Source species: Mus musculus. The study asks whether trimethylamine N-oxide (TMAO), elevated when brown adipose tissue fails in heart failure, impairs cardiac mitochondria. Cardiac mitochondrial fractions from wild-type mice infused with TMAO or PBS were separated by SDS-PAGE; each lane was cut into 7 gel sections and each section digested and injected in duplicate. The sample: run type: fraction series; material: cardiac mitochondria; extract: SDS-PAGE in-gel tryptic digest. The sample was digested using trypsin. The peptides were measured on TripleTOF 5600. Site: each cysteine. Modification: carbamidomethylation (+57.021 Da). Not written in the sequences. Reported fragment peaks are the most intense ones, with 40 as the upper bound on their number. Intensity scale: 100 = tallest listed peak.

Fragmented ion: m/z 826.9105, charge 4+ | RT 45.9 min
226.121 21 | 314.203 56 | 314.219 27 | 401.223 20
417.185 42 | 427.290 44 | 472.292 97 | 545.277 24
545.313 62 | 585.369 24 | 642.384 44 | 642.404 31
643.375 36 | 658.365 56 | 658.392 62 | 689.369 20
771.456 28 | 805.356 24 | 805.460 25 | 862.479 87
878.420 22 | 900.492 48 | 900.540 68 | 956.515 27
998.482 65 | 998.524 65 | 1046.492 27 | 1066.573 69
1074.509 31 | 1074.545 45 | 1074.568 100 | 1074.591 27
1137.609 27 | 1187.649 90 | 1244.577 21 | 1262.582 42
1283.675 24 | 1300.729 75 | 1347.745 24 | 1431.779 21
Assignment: LFSYMYSTAPTPQPGTGGTPLAGFGYGLPISR (0.90)
Molecular formula: C153H226N36O44S; Mass error: -4.4 ppm; Matched intensity: 26%; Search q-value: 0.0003; Protein: [Pyruvate dehydrogenase (acetyl-transferring)] kinase isozyme 2, mitochondrial (Pdk2, Q9JK42); Residues: 303-334; Taxon: Mus musculus; Neutral mass: 3303.613 Da
Annotated peaks:
m/z 472.292: y4
m/z 585.369: y5
m/z 805.356: b6
m/z 805.460: y7
m/z 862.479: y8
m/z 1066.573: y10
m/z 1137.609: y11
m/z 1244.577: b11-H2O
m/z 1262.582: b11
m/z 1347.745: y13
m/z 1431.779: y14-NH3